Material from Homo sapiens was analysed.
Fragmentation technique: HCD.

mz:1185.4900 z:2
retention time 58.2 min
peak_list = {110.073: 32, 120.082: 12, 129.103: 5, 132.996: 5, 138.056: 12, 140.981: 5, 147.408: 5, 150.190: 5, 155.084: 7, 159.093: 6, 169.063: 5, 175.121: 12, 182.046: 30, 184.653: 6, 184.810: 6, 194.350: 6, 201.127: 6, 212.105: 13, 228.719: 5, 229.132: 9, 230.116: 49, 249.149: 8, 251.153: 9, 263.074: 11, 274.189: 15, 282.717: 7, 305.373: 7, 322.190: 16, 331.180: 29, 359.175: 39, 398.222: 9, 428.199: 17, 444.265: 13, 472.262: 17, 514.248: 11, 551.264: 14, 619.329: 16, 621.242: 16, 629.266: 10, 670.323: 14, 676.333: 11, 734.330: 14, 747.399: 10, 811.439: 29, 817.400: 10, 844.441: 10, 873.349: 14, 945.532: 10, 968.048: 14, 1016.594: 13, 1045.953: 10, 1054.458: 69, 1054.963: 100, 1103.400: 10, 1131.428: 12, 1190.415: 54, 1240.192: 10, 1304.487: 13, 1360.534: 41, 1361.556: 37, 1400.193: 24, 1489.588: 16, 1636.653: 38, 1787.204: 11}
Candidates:
  DM(+15.99)PGGFLFEGLSDDEDDFHPN | 99%
Theoretical neutral mass: 2368.9430 Da
Error: +9.5 ppm
From protein: Ubiquitin-like protein 7 (UBL7, Q96S82)
Protein's organism: Homo sapiens
Observed mass: 2368.965 Da
Order not fixed by the main ion series: D1-M2, P3-F6, G10-L11, E15-D16, F18-H19, P20-N21
Fragment ions: y2 at 230.116, y4 at 514.248, y5 at 629.266, y7 at 873.349, y9 at 1103.400, y10 at 1190.415, y12 at 1360.534, y13 at 1489.588, y14 at 1636.653, y19++ at 1054.458, b2 at 263.074, b6 at 621.242, b7 at 734.330, y2-H2O at 212.105, y19-NH3++ at 1045.953, b7-CH4SO at 670.323, b8-CH4SO at 817.400, internal PGGF at 359.175, internal PGGFL at 472.262, internal PGGFLF at 619.329, imm(H) at 110.073, imm(F) at 120.082, y19++ isotope at 1054.963